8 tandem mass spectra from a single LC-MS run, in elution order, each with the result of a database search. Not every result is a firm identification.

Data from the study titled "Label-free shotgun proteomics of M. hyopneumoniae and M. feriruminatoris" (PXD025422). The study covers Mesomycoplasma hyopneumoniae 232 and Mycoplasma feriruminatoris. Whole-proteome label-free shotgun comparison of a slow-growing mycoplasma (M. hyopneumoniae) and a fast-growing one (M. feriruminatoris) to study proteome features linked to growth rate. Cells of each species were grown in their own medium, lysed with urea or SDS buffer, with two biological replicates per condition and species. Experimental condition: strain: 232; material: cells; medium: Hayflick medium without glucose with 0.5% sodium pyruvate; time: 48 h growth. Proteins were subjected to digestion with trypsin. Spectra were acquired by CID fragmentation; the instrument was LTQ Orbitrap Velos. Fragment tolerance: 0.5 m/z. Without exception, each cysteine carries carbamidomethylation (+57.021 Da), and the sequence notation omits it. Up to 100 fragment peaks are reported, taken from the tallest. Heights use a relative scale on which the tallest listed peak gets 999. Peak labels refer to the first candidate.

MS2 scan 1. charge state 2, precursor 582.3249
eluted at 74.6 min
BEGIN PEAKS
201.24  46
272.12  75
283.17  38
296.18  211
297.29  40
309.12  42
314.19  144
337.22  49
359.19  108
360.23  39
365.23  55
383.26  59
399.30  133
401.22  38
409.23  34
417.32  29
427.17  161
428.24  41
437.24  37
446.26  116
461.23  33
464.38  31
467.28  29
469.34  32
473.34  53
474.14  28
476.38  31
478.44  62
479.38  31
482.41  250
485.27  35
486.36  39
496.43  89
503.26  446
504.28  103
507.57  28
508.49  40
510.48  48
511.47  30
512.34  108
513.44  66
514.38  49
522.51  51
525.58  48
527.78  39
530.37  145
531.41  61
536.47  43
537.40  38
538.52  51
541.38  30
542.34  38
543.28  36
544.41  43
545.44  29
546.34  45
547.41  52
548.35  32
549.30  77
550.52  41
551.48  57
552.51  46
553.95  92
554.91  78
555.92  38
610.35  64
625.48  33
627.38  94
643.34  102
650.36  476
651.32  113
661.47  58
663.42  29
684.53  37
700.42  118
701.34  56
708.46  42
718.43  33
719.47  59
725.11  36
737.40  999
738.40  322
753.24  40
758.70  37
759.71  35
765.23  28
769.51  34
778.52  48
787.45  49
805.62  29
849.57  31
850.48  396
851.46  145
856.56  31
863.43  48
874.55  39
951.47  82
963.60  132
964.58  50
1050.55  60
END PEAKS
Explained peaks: 272.12 is y2 +PR, 359.19 is y3 +S, 446.26 is y4 +S, 503.26 is y5 +G, 650.36 is y6 +F, 737.40 is y7 +S, 850.48 is y8 +I, 963.60 is y9 +I, 482.41 is y9++, 1050.55 is y10 +S, 201.24 is b2 +IS, 314.19 is b3 +I, 427.17 is b4 +I, 661.47 is b6 +SF, 718.43 is b7 +G, 485.27 is y5-H2O, 719.47 is y7-H2O, 296.18 is b3-H2O, 409.23 is b4-H2O, 496.43 is b5-H2O, 643.34 is b6-H2O, 700.42 is b7-H2O, 787.45 is b8-H2O, 874.55 is b9-H2O, 399.30 is a4, 504.28 is y5 iso1, 651.32 is y6 iso1, 701.34 is b7-H2O iso1, 738.40 is y7 iso1, 851.46 is y8 iso1, 964.58 is y9 iso1
Proposed sequence: ISIISFGSSPR
Certainty: 0.99
Could also be: -
Modified residues: none
Molecular formula: C52H86N14O16
Calculated mass: 1162.6346 Da
Explained intensity: 62%
Bond coverage: 9 of 10

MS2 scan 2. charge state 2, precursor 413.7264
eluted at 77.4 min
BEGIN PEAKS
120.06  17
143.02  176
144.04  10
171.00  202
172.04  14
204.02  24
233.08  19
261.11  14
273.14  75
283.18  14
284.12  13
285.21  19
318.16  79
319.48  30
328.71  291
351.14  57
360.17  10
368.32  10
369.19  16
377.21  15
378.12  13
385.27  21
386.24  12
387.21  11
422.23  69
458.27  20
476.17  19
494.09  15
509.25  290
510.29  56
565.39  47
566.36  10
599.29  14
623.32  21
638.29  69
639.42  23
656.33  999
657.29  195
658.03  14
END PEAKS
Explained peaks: 204.02 is y2 +GK, 351.14 is y3 +F, 422.23 is y4 +A, 509.25 is y5 +S, 656.33 is y6 +F, 328.71 is y6++, 385.27 is y7++ +L, 171.00 is b2 +GL, 318.16 is b3 +F, 623.32 is b6 +SAF, 638.29 is y6-H2O, 143.02 is a2, 510.29 is y5 iso1, 639.42 is y6-H2O iso1, 657.29 is y6 iso1
Proposed sequence: GLFSAFGK
Certainty: 0.99
Could also be: -
Modified residues: none
Molecular formula: C40H59N9O10
Calculated mass: 825.4385 Da
Explained intensity: 85%
Bond coverage: 6 of 7

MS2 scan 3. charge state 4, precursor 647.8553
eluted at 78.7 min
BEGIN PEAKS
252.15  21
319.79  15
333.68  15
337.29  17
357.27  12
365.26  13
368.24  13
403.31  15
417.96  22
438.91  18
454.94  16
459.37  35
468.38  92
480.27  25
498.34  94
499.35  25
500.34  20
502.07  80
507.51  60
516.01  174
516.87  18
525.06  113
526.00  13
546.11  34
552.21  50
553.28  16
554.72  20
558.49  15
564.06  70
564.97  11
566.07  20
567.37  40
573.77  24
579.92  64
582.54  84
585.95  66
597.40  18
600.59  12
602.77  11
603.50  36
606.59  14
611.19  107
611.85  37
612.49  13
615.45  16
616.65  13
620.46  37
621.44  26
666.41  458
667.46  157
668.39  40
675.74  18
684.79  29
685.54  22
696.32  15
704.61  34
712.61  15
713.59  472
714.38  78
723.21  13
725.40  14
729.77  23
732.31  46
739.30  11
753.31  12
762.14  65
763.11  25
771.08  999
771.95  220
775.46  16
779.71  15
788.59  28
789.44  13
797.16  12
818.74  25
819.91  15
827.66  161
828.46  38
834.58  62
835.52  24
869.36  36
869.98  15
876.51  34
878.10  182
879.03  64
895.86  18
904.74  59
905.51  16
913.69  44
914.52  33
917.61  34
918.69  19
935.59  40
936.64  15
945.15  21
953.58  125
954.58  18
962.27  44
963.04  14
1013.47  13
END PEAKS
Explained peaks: 502.07 is y4, 876.51 is y7 +TCL, 684.79 is y11++, 713.59 is y12++ +G, 771.08 is y13++ +D, 827.66 is y14++ +I, 878.10 is y15++ +T, 913.69 is y16++ +A, 567.37 is b5, 666.41 is b6 +V, 834.58 is b8 +PA, 935.59 is b9 +T, 468.38 is b9++, 525.06 is b10++ +I, 582.54 is b11++ +D, 611.19 is b12++ +G, 788.59 is b15++ +EII, 917.61 is b9-H2O, 516.01 is b10-H2O++, 667.46 is b6 iso1, 835.52 is b8 iso1, 918.69 is b9-H2O iso1, 936.64 is b9 iso1
Proposed sequence: LSRPLVPATIDGEIIHTCLVNNR
Certainty: 0.99
Could also be: -
Modified residues: only the fixed ones
Molecular formula: C112H190N34O34S
Calculated mass: 2587.3904 Da
Explained intensity: 59%
Bond coverage: 11 of 22

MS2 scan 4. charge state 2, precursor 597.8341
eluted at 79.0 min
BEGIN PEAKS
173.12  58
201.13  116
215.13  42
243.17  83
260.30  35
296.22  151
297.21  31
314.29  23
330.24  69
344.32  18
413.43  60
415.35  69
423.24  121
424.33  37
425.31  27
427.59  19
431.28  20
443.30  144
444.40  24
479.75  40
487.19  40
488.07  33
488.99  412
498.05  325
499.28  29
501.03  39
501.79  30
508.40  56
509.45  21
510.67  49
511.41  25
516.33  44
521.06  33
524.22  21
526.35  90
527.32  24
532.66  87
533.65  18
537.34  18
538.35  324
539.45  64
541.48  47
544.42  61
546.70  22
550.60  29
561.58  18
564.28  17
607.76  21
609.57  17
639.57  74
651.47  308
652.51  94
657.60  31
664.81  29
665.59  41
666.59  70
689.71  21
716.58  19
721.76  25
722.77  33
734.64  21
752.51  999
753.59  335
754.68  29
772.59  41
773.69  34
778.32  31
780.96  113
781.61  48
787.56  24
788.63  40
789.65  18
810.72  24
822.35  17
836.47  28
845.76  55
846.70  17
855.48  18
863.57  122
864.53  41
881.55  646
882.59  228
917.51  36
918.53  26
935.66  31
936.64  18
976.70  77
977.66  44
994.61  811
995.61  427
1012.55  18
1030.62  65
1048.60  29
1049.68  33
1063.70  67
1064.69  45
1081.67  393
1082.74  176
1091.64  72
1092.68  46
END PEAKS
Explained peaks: 260.30 is y2 +IK, 423.24 is y3 +Y, 538.35 is y4 +D, 651.47 is y5 +I, 752.51 is y6 +T, 881.55 is y7 +E, 994.61 is y8 +L, 498.05 is y8++, 1081.67 is y9 +S, 201.13 is b2 +IS, 314.29 is b3 +L, 443.30 is b4 +E, 544.42 is b5 +T, 772.59 is b7 +ID, 935.66 is b8 +Y, 1048.60 is b9 +I, 243.17 is y2-NH3, 863.57 is y7-H2O, 488.99 is y8-H2O++, 1063.70 is y9-H2O, 296.22 is b3-H2O, 526.35 is b5-H2O, 917.51 is b8-H2O, 1030.62 is b9-H2O, 173.12 is a2, 415.35 is a4, 516.33 is a5, 424.33 is y3 iso1, 444.40 is b4 iso1, 527.32 is b5-H2O iso1, 539.45 is y4 iso1, 652.51 is y5 iso1, 753.59 is y6 iso1, 882.59 is y7 iso1, 918.53 is b8-H2O iso1, 936.64 is b8 iso1, 995.61 is y8 iso1, 1082.74 is y9 iso1
Proposed sequence: ISLETIDYIK
Certainty: 0.50
Could also be: ISLETIDYLK (0.50)

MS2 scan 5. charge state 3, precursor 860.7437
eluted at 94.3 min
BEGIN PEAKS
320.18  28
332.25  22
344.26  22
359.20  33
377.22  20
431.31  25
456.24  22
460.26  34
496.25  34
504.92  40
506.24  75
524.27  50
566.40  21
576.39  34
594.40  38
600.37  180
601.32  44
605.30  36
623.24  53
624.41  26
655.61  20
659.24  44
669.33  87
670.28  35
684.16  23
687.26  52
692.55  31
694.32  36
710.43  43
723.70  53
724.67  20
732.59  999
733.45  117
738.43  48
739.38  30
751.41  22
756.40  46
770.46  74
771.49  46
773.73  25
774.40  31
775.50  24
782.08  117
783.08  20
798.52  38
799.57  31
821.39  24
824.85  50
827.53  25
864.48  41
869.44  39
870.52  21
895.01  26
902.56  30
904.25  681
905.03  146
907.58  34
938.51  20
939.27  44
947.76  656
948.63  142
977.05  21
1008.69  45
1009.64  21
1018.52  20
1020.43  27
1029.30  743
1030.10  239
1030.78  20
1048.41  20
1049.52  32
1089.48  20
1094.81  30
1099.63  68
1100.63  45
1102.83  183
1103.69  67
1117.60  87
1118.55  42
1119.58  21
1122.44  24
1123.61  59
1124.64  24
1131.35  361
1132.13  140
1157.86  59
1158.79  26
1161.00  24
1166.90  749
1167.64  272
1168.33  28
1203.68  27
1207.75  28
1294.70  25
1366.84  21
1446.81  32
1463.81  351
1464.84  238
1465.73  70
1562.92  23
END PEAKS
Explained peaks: 600.37 is y5, 770.46 is y7 +GL, 907.58 is y8 +H, 1008.69 is y9 +T, 1123.61 is y10 +D, 1366.84 is y12 +GW, 1463.81 is y13 +P, 732.59 is y13++, 1562.92 is y14 +V, 782.08 is y14++, 904.25 is y16++ +PF, 947.76 is y17++ +S, 1029.30 is y18++ +Y, 1102.83 is y19++ +F, 1131.35 is y20++ +G, 1166.90 is y21++ +A, 320.18 is b3 +TM(ox)A, 377.22 is b4 +G, 524.27 is b5 +F, 687.26 is b6 +Y, 774.40 is b7 +S, 1018.52 is b9 +PF, 1117.60 is b10 +V, 359.20 is b4-H2O, 506.24 is b5-H2O, 669.33 is b6-H2O, 601.32 is y5 iso1, 670.28 is b6-H2O iso1, 771.49 is y7 iso1, 1009.64 is y9 iso1, 1118.55 is b10 iso1, 1124.64 is y10 iso1, 1464.84 is y13 iso1
Proposed sequence: TM(ox)AGFYSPFVPGWDTHGLPIENK
Certainty: 0.99
Could also be: -
Modified residues: oxidation on M2
Molecular formula: C120H170N28O34S
Calculated mass: 2579.2155 Da
Explained intensity: 67%
Bond coverage: 14 of 22

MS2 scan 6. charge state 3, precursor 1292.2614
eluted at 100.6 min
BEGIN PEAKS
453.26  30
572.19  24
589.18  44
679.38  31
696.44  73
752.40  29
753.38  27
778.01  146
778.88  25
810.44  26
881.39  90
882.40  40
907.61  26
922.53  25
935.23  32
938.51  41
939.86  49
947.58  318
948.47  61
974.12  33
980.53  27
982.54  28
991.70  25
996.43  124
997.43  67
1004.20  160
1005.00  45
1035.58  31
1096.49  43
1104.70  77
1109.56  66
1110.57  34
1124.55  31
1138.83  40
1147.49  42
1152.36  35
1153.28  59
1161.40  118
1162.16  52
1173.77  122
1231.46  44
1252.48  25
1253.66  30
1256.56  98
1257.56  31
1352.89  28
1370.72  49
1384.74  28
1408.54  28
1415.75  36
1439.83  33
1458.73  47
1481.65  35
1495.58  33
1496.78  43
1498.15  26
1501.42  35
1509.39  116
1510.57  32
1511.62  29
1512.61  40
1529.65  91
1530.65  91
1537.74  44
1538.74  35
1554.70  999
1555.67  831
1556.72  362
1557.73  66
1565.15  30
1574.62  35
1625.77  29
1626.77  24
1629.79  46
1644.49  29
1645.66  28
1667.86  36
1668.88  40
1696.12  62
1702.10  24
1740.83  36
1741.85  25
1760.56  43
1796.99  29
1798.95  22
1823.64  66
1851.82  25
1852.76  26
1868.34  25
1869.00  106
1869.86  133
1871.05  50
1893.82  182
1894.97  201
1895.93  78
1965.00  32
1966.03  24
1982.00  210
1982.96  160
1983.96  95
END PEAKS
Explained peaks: 752.40 is y6, 881.39 is y7 +E, 996.43 is y8 +D, 1109.56 is y9 +I, 1256.56 is y10 +F, 1370.72 is y11 +N, 1554.70 is y13 +PS, 778.01 is y13++, 1667.86 is y14 +I, 1893.82 is y16 +PE, 947.58 is y16++, 1004.20 is y17++ +L, 1173.77 is y20++ +PLE, 1509.39 is y26++, 1529.65 is b13, 1869.00 is b16 +PLE, 1982.00 is b17 +L, 1104.70 is b19++ +PE, 1161.40 is b20++ +I, 1512.61 is b13-NH3, 1851.82 is b16-NH3, 882.40 is y7 iso1, 997.43 is y8 iso1, 1110.57 is y9 iso1, 1257.56 is y10 iso1, 1530.65 is b13 iso1, 1555.67 is y13 iso1, 1668.88 is y14 iso1, 1852.76 is b16-NH3 iso1, 1869.86 is b16 iso1, 1894.97 is y16 iso1, 1982.96 is b17 iso1
Proposed sequence: NDQENQEGEEIKDPLELPEIPSNFIDEYNQDGR
Certainty: 0.99
Could also be: -
Modified residues: none
Molecular formula: C164H248N44O65
Calculated mass: 3873.7453 Da
Explained intensity: 63%
Bond coverage: 12 of 32

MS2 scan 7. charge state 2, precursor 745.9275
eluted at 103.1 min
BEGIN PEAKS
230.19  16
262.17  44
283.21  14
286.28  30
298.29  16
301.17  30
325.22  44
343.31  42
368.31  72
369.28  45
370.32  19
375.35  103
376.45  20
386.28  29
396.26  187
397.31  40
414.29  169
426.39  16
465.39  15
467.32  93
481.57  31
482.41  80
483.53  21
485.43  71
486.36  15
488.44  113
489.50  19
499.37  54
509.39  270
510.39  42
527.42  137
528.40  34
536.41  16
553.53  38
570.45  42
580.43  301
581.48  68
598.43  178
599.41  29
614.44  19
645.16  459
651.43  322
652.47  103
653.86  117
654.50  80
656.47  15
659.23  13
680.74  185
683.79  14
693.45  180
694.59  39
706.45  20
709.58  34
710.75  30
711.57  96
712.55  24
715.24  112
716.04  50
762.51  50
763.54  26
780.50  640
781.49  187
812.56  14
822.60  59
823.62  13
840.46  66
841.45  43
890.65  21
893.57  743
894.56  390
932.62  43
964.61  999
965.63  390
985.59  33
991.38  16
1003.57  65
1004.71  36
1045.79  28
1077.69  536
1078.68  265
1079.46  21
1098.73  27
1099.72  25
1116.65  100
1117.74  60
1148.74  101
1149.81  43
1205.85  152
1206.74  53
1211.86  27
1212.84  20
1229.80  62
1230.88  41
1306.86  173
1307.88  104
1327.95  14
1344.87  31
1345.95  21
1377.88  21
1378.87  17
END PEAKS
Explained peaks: 262.17 is y2 +DK, 375.35 is y3 +L, 488.44 is y4 +L, 651.43 is y5 +Y, 780.50 is y6 +E, 893.57 is y7 +I, 964.61 is y8 +A, 1077.69 is y9 +L, 1148.74 is y10 +A, 1205.85 is y11 +G, 1306.86 is y12 +T, 653.86 is y12++, 1377.88 is y13 +A, 286.28 is b3 +IAT, 343.31 is b4 +G, 414.29 is b5 +A, 527.42 is b6 +L, 598.43 is b7 +A, 711.57 is b8 +I, 840.46 is b9 +E, 1003.57 is b10 +Y, 1116.65 is b11 +L, 1229.80 is b12 +L, 1344.87 is b13 +D, 762.51 is y6-H2O, 645.16 is y12-H2O++, 325.22 is b4-H2O, 396.26 is b5-H2O, 509.39 is b6-H2O, 580.43 is b7-H2O, 693.45 is b8-H2O, 822.60 is b9-H2O, 985.59 is b10-H2O, 1098.73 is b11-H2O, 1211.86 is b12-H2O, 386.28 is a5, 499.37 is a6, 570.45 is a7, 376.45 is y3 iso1, 489.50 is y4 iso1, 528.40 is b6 iso1, 581.48 is b7-H2O iso1, 599.41 is b7 iso1, 652.47 is y5 iso1, 694.59 is b8-H2O iso1, 712.55 is b8 iso1, 781.49 is y6 iso1, 823.62 is b9-H2O iso1, 841.45 is b9 iso1, 894.56 is y7 iso1, 965.63 is y8 iso1, 1004.71 is b10 iso1, 1078.68 is y9 iso1, 1117.74 is b11 iso1, 1149.81 is y10 iso1, 1206.74 is y11 iso1, 1212.84 is b12-H2O iso1, 1230.88 is b12 iso1, 1307.88 is y12 iso1, 1345.95 is b13 iso1, 1378.87 is y13 iso1
Proposed sequence: IATGALAIEYLLDK
Certainty: 0.99
Could also be: -
Modified residues: none
Molecular formula: C69H115N15O21
Calculated mass: 1489.8392 Da
Explained intensity: 86%
Bond coverage: 13 of 13

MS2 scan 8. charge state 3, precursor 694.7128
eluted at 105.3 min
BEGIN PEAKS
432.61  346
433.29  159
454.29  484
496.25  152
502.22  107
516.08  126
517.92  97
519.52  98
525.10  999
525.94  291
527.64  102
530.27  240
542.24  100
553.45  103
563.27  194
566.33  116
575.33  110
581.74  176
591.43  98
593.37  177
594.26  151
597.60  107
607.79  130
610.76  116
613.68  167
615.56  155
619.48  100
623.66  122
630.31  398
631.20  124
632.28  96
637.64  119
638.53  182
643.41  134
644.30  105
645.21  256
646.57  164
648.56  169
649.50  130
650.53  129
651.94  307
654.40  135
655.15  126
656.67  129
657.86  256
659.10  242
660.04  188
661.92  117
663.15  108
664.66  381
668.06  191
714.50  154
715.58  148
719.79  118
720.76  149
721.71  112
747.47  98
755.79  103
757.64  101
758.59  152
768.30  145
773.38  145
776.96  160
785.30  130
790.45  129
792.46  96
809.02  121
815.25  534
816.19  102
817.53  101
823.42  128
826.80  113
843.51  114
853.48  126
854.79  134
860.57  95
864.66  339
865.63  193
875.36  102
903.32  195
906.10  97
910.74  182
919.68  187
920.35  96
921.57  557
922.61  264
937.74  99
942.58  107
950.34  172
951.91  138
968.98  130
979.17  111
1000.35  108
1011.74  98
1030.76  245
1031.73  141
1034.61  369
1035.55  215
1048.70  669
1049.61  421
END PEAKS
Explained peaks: 454.29 is y4, 553.45 is y5 +V, 864.66 is y8 +PVD, 1048.70 is y10 +PS, 525.10 is y10++, 720.76 is y13++ +DYL, 826.80 is y15++ +VI, 919.68 is y17++ +DA, 530.27 is b5, 643.41 is b6 +I, 758.59 is b7 +D, 921.57 is b8 +Y, 1034.61 is b9 +L, 815.25 is b15++, 865.63 is y8 iso1, 922.61 is b8 iso1, 1035.55 is b9 iso1, 1049.61 is y10 iso1
Proposed sequence: MIDAVIDYLPSPVDVPPIK
Certainty: 0.99
Could also be: -
Modified residues: none
Molecular formula: C97H156N20O28S
Calculated mass: 2081.1119 Da
Explained intensity: 34%
Bond coverage: 10 of 18